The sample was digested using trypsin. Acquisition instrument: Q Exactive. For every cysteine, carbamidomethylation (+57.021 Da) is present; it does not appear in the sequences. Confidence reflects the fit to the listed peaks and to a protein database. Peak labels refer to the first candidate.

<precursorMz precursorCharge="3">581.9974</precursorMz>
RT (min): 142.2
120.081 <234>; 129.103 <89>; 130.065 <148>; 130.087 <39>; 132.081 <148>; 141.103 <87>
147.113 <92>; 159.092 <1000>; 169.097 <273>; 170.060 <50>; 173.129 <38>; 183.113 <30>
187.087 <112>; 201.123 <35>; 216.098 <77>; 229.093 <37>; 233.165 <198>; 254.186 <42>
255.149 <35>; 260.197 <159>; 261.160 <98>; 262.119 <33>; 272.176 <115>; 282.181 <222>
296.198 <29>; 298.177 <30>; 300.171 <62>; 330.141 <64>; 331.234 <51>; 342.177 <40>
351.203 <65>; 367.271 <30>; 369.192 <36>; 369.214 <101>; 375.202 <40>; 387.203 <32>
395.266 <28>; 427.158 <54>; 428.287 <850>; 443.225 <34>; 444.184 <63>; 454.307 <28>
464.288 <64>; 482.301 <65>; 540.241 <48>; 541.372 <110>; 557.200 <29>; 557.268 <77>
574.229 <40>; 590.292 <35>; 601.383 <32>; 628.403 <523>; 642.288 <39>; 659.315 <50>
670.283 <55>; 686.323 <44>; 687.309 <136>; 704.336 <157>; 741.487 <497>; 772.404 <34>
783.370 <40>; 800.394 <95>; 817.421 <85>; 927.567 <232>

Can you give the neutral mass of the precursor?
Applying (m/z − 1.00728) × 3 yields 1742.970 Da.

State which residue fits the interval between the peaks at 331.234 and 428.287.
The step is 97.053; proline (P) has residue mass 97.053 and matches it.

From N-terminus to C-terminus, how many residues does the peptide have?
Length: 15 residues.

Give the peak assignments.
147.113: y1 +K
260.197: y2 +I
331.234: y3 +A
428.287: y4 +P
541.372: y5 +L
628.403: y6 +S
741.487: y7 +I
927.567: y8 +W
464.288: y8++
261.160: b2 +IF
375.202: b3 +N
590.292: b5 +TN
704.336: b6 +N
817.421: b7 +L
129.103: y1-H2O
130.087: y1-NH3
686.323: b6-H2O
687.309: b6-NH3
800.394: b7-NH3
233.165: a2
141.103: PA-CO internal
169.097: PA internal
173.129: IS-CO internal
183.113: IS-H2O internal
201.123: IS internal
216.098: NT internal
229.093: NN internal
262.119: FN internal
272.176: LW-CO internal
282.181: LPA internal
298.177: SLP internal
300.171: LW internal
330.141: NTN internal
342.177: NNL internal
369.192: WIS-H2O internal
369.214: SLPA internal
387.203: WIS internal
395.266: LPAI internal
443.225: TNNL internal
444.184: NTNN internal
120.081: immonium F
159.092: immonium W

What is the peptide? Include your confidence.
* IFNTNNLWISLPAIK [99%]

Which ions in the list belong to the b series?
b2, b3, b5, b6 and b7.

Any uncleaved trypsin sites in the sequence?
No.

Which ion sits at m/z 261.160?
m/z 261.160 is assigned as b2, that is, the first 2 residues (IF), charge 1+.

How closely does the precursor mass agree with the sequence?
That is an error of -0.9 ppm, since the calculated m/z is 581.9979.